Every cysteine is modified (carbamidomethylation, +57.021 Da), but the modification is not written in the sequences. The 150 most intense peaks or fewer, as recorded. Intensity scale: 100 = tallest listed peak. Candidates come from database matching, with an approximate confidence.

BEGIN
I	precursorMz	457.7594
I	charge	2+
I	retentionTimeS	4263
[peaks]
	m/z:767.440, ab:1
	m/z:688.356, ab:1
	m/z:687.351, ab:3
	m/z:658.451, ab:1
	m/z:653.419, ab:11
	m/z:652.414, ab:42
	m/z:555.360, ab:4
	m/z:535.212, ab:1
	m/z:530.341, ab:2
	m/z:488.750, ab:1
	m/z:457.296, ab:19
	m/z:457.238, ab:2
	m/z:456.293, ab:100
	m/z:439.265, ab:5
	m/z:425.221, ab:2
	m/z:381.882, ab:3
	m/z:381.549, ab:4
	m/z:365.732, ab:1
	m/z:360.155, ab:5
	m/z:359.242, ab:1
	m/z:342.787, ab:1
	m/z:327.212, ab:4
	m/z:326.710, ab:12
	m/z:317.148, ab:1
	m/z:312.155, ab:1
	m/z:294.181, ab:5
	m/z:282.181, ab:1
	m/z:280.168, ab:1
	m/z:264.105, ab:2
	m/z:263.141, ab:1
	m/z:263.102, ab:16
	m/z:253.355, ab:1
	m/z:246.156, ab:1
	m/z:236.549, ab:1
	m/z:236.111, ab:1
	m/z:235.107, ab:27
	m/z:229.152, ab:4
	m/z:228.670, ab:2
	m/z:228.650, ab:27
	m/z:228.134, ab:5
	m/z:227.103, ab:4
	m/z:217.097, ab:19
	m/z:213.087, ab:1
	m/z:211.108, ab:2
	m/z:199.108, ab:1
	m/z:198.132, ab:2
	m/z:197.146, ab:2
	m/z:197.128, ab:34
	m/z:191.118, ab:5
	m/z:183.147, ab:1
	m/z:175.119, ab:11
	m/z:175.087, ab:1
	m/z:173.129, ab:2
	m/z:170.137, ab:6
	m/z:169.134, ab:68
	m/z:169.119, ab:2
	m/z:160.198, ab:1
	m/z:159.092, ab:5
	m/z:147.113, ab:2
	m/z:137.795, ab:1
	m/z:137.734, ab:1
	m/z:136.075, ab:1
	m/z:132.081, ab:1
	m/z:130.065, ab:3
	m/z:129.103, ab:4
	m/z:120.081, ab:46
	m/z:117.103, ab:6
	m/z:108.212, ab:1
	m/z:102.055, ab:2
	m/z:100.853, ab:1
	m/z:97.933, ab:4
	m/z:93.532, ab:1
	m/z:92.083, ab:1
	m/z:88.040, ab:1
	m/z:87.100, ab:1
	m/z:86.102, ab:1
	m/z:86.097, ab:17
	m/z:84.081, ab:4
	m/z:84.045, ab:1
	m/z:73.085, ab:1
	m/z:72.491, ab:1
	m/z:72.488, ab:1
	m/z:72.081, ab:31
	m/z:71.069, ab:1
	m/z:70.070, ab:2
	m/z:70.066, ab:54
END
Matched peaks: 70.066 -> imm(P) | 71.069 -> imm(P) isotope | 72.081 -> imm(V) | 73.085 -> imm(V) isotope | 86.097 -> imm(L/I) | 87.100 -> imm(L/I) isotope | 88.040 -> imm(D) | 120.081 -> imm(F) | 169.134 -> internal-PV-CO | 170.137 -> internal-PV-CO isotope | 175.119 -> y1 | 197.128 -> internal-PV | 198.132 -> internal-PV isotope | 213.087 -> internal-DP | 228.650 -> y4^2+ | 229.152 -> y4^2+ isotope | 235.107 -> a2 | 236.111 -> a2 isotope | 246.156 -> y2 | 263.102 -> b2 | 264.105 -> b2 isotope | 282.181 -> internal-PIA | 294.181 -> internal-PVP | 312.155 -> internal-DPV | 326.710 -> y6^2+ | 327.212 -> y6^2+ isotope | 359.242 -> y3 | 360.155 -> b3 | 439.265 -> y4-NH3 | 555.360 -> y5 | 652.414 -> y6 | 653.419 -> y6 isotope | 767.440 -> y7
Likeliest peptide: FDPVPIAR
Confidence: high
Modified residues: none; Elemental formula: C43H67N11O11; Calculated mass: 913.5022 Da; Precursor mass error: +2.3 ppm; Share of listed intensity explained: 65%; Cleavages seen: 7 of 7; Protein's organism: Nematostella vectensis; Order not fixed by the main ion series: none

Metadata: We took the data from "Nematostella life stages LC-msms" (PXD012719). The biological material was derived from Nematostella vectensis. Proteolysis was carried out with trypsin. MS/MS on Q Exactive, fragmentation by HCD.